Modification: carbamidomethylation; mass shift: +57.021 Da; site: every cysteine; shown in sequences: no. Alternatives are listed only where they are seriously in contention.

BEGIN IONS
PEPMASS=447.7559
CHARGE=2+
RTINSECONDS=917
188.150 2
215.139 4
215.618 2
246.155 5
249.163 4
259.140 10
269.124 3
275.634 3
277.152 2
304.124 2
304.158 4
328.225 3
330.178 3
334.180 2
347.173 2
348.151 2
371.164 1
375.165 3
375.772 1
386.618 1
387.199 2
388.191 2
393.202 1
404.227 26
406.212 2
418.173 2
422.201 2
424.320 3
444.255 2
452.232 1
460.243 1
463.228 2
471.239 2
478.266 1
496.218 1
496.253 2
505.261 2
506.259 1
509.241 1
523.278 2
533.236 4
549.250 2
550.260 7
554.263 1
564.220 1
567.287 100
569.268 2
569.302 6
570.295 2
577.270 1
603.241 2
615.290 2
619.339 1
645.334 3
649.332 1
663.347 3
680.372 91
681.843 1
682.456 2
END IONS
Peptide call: TLLHAPDK - 0.45
Assignments: 215.139 = b2; 215.618 = y4++; 275.634 = y5-NH3++; 328.225 = b3; 550.260 = y5-NH3; 567.287 = y5; 663.347 = y6-NH3; 680.372 = y6

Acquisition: The sample was sourced from Ovis aries. The digesting enzyme was trypsin. Instrument used: timsTOF Pro.